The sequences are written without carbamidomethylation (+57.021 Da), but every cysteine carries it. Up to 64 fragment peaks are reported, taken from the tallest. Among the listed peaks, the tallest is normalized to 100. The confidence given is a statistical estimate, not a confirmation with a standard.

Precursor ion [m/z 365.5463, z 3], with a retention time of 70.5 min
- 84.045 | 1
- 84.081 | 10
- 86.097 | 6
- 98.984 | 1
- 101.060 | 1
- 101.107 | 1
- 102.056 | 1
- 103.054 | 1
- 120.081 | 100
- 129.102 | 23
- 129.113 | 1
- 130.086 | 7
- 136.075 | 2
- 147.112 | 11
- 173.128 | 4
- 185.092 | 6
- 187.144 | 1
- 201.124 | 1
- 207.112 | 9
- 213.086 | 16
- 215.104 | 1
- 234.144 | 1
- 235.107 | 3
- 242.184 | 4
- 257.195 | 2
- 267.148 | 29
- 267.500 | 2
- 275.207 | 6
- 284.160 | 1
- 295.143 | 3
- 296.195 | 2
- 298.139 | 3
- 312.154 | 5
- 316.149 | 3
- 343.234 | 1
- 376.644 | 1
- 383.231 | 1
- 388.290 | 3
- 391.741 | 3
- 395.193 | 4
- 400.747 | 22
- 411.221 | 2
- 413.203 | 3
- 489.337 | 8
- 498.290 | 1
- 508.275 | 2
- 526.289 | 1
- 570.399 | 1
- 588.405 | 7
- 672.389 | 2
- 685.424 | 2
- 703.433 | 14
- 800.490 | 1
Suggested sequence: FFPDVTLKK, confident
Mass error: -0.1 ppm
Intensity explained: 89%
Backbone bonds with an ion: 7 of 8
From protein: NAD-dependent epimerase/dehydratase (BATR1942_02400, A0ABN3Z690)
Protein positions: 265-273
Protein's organism: Bacillus atrophaeus
Assignments: {"imm. K-NH3": 84.081, "imm. L/I": 86.097, "imm. K": 101.107, "imm. F": 120.081, "y1-H2O": 129.102, "y1-NH3": 130.086, "y1": 147.112, "internal VT-CO": 173.128, "internal PD-CO": 185.092, "internal VT": 201.124, "internal PD": 213.086, "internal DV": 215.104, "internal LK": 242.184, "y2-H2O": 257.195, "a2": 267.148, "y7+++": 267.500, "y2": 275.207, "b2": 295.143, "internal DVT-H2O": 298.139, "internal PDV": 312.154, "internal DVT": 316.149, "internal TLK": 343.234, "y3": 388.290, "y7-H2O++": 391.741, "y7++": 400.747, "internal PDVT": 413.203, "y4": 489.337, "internal PDVTL": 526.289, "y5-H2O": 570.399, "y5": 588.405, "y6-H2O": 685.424, "y6": 703.433, "y7": 800.490}

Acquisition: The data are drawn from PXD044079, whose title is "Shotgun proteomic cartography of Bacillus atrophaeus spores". The sample material stems from Bacillus atrophaeus ATCC 9372. Sample details: strain: ATCC 9372; material: spores; extract: SDS-PAGE single band, trypsin digest. Cleavage enzyme: trypsin. Mass spectrometer: Q Exactive HF.